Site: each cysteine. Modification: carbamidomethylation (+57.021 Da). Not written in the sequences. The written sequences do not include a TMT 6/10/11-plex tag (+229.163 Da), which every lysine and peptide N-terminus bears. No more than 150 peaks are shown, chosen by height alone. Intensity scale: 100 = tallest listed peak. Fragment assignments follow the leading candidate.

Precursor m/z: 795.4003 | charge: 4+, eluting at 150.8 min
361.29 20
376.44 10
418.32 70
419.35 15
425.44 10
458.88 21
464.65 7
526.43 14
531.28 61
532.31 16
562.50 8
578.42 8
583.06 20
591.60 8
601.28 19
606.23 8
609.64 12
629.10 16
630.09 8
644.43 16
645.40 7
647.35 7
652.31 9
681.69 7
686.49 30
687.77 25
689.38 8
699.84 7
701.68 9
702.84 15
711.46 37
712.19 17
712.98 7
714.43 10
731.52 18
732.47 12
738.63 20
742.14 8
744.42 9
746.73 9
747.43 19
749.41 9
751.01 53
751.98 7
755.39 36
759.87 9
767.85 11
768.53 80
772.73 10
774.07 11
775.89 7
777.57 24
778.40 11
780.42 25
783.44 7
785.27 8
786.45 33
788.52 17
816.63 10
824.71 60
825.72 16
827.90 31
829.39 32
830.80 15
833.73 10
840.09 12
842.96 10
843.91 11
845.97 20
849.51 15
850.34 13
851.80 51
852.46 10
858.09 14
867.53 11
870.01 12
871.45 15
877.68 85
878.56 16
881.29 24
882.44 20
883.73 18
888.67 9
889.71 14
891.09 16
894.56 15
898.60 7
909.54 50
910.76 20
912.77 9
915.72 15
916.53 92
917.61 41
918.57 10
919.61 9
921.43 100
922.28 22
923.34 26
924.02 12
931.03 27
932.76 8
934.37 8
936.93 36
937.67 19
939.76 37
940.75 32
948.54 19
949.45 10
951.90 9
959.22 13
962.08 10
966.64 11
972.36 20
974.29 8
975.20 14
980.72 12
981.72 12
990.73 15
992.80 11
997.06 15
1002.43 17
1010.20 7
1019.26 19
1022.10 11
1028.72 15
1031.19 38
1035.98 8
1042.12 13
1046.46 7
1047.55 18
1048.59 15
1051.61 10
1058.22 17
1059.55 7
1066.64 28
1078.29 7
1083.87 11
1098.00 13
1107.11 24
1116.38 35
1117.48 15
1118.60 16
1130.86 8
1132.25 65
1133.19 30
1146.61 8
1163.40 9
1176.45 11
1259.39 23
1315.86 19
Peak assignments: 361.29 -> y2; 418.32 -> y3; 531.28 -> y4; 644.43 -> y5; 731.52 -> y6; 788.52 -> y7; 948.54 -> y8; 1047.55 -> y9; 1118.60 -> y10; 888.67 -> y16^2; 962.08 -> y17^2; 990.73 -> y18^2; 1019.26 -> y19^2; 1132.25 -> y21^2; 601.28 -> b4; 829.39 -> b6; 916.53 -> b7; 851.80 -> b15^2; 1031.19 -> b18^2; 1066.64 -> b19^2; 1116.38 -> b20^2; 1010.20 -> y19-H2O^2; 898.60 -> b7-H2O; 714.43 -> b5 or y6-NH3; 786.45 -> b14-H2O^2 or y14-H2O^2; 981.72 -> b17^2 or y18-H2O^2; 419.35 -> y3 13C; 532.31 -> y4 13C; 645.40 -> y5 13C; 949.45 -> y8 13C; 1048.59 -> y9 13C
Proposed sequence: ISGNLDSPEGGFDAIMQVAVCGSLIGWR [confident]
Chemical formula: C136[13C]4H221N36[15N]O43S2 | Species: Homo sapiens | Neutral mass: 3177.572 Da | Order not shown by the fragments: I1-N4, L5-D6, P8-E9, D13-I15, M16-V18, W27-R28

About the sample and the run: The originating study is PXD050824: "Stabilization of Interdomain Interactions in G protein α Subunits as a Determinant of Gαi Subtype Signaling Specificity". The sample comes from Homo sapiens. The digesting enzyme was trypsin. The instrument in this experiment was Orbitrap Fusion; ions were fragmented by CID. Low-resolution MS/MS; allow 0.5 m/z on fragment masses.